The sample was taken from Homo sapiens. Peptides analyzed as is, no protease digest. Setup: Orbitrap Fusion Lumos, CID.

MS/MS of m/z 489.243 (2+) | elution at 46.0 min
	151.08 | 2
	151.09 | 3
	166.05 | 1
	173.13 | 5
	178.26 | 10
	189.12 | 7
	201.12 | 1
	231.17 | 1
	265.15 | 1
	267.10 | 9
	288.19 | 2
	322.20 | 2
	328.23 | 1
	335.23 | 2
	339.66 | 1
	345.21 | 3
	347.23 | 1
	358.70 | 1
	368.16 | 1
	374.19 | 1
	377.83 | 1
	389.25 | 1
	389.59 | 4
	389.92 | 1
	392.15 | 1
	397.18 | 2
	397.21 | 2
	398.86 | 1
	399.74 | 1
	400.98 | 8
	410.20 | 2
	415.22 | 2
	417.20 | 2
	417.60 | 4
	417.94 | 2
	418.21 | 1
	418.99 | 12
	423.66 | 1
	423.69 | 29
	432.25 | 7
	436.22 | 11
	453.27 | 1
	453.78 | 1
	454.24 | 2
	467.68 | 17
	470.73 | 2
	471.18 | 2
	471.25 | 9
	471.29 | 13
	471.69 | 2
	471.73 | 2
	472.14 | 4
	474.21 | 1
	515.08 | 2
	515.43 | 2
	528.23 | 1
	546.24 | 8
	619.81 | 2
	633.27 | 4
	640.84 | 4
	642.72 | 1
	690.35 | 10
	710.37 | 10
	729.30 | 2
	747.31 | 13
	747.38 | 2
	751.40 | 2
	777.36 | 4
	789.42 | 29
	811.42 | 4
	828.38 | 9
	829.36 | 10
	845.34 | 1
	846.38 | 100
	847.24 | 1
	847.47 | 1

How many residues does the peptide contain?
Its length is 9 residues.

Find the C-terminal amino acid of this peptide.
It is leucine or isoleucine (L/I).

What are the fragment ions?
231.17 -> y2 | 345.21 -> y3 | 432.25 -> y4 | 777.36 -> y7 | 201.12 -> b2 | 417.20 -> b4 | 546.24 -> b5 | 633.27 -> b6 | 747.31 -> b7 | 846.38 -> b8 | 415.22 -> y4-NH3 | 528.23 -> b5-H2O | 729.30 -> b7-H2O | 828.38 -> b8-H2O | 829.36 -> b8-NH3 | 173.13 -> a2

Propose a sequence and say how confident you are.
1. TVSEESNVL 0.99

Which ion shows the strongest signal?
For m/z 846.38, the assignment is b8: the first 8 residues (TVSEESNV), charge 1+.

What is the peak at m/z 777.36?
Identity of m/z 777.36: y7 - the last 7 residues (SEESNVL), charge 1+.

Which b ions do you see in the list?
b2, b4, b5, b6, b7 and b8.